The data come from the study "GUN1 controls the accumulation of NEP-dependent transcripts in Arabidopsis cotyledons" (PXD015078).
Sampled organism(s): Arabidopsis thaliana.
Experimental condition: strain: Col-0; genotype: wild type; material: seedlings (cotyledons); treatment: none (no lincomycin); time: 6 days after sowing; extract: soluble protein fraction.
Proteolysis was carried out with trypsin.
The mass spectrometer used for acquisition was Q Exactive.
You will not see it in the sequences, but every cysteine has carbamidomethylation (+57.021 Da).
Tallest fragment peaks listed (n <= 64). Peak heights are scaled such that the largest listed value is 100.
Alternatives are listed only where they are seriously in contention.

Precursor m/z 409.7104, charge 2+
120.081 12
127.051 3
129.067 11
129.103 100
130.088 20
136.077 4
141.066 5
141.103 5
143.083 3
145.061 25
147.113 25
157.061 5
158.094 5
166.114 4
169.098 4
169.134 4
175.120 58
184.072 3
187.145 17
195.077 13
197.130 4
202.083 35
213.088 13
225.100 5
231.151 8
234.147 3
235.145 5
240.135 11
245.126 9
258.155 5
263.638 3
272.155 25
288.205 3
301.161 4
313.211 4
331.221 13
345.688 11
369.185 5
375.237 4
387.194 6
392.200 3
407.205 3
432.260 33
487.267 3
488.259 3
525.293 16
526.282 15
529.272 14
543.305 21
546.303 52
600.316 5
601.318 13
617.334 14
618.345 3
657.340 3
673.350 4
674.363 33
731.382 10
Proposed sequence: SGGANGSIR (confidence 0.99)
Modified residues: none
Molecular formula: C31H55N13O13
Calculated monoisotopic mass: 817.4042 Da
Bond coverage: 8 of 8
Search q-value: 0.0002
Stretches of unproven order: none
Ions assigned: 175.120 = y1+, 288.205 = y2+, 375.237 = y3+, 432.260 = y4+, 546.303 = y5+, 617.334 = y6+, 674.363 = y7+, 731.382 = y8+, 145.061 = b2+, 202.083 = b3+, 158.094 = y1-NH3+, 529.272 = y5-NH3+, 600.316 = y6-NH3+, 657.340 = y7-NH3+, 127.051 = b2-H2O+, 184.072 = b3-H2O+, 129.067 = GA internal